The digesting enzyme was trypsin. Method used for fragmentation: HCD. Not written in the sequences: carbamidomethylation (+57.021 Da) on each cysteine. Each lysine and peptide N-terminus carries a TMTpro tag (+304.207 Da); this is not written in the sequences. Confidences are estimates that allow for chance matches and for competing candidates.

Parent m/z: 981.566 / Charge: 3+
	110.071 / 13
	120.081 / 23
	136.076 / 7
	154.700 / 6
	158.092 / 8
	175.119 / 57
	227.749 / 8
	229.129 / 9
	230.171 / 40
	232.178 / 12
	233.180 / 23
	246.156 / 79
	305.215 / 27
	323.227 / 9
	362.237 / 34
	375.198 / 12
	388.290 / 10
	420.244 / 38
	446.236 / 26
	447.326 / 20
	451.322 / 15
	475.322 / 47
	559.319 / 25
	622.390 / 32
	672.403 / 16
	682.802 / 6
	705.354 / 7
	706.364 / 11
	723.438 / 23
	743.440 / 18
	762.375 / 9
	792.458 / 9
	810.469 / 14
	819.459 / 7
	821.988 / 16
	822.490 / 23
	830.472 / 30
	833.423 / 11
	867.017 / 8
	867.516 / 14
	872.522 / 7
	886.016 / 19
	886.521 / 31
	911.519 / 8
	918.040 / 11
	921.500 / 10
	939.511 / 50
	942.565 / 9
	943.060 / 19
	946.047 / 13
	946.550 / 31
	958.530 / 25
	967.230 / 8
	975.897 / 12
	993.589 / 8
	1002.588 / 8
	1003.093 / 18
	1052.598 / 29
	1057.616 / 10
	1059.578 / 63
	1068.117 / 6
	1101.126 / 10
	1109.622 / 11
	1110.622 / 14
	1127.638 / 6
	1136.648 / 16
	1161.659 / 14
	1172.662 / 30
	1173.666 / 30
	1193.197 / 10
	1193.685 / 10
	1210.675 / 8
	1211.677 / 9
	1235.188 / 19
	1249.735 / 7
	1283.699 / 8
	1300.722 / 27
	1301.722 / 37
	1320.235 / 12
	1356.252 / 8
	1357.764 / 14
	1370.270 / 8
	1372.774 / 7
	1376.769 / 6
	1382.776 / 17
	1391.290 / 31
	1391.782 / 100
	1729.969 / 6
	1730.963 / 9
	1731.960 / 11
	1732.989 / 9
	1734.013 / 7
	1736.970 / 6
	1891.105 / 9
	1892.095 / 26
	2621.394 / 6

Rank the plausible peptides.
1. GIFTSEIGTKQITQSALLAEAR (0.99)

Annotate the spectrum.
y1: 175.119
y2: 246.156
y3: 375.198
y4: 446.236
y5: 559.319
y6: 672.403
y7: 743.440
y8: 830.472
y9: 958.530
y10: 1059.578
y11: 1172.662
y12: 1300.722
y13++: 867.017
y15: 1891.105
y15++: 946.047
y16++: 1002.588
y18++: 1110.622
b1: 362.237
b2: 475.322
b3: 622.390
b4: 723.438
b5: 810.469
b6: 939.511
b7: 1052.598
b8: 1109.622
b9: 1210.675
b10++: 821.988
b11++: 886.016
b12++: 942.565
y1-NH3: 158.092
y2-NH3: 229.129
y12-NH3: 1283.699
y16-H2O++: 993.589
b5-H2O: 792.458
b6-H2O: 921.500
b16-NH3++: 1127.638
a2: 447.326
a6: 911.519
prec-NH3+++: 975.897
immonium F: 120.081
whole tag: 305.215
b10++ iso1: 822.490
y13++ iso1: 867.516
b11++ iso1: 886.521
b12++ iso1: 943.060
y16++ iso1: 1003.093
y11 iso1: 1173.666
b9 iso1: 1211.677
y12 iso1: 1301.722

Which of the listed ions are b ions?
b1, b2, b3, b4, b5, b6, b7, b8, b9, b10, b11 and b12.